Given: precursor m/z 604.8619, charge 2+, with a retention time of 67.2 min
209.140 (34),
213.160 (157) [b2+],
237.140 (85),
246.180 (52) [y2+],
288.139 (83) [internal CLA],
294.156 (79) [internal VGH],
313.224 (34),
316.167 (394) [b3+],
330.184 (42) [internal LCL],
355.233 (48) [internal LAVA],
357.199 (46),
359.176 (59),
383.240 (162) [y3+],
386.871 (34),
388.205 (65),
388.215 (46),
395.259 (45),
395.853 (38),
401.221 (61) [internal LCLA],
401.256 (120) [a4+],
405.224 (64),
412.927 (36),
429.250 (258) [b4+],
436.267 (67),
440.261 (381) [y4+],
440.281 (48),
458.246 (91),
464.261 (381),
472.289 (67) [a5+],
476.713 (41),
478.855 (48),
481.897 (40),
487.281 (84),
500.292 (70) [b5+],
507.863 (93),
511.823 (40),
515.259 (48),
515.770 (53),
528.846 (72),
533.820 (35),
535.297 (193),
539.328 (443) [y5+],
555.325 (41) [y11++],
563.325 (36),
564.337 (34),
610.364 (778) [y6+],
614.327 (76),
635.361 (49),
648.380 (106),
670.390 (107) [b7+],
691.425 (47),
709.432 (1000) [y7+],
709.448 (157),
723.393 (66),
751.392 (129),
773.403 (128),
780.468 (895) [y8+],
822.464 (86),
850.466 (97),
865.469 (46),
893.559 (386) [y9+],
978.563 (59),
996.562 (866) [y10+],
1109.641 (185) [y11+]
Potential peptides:
* VLCLAVAVGHVK (0.99)
Formula: C55H97N15O13S
Observed mass: 1207.709 Da

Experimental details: Taxonomy: Bos taurus. The study compares the proteome of bovine embryos developed in vivo (recovered from superovulated, inseminated donors) with embryos produced in vitro, to assess the maternal contribution to early development. Pools of 4 grade-1 embryos at five stages (4-6 cell, 8-12 cell, morula, compact morula, blastocyst) were analysed by label-free quantitative nanoLC-MS/MS, with 3-4 pools per origin and stage. Protease used: trypsin. Spectra were acquired on timsTOF.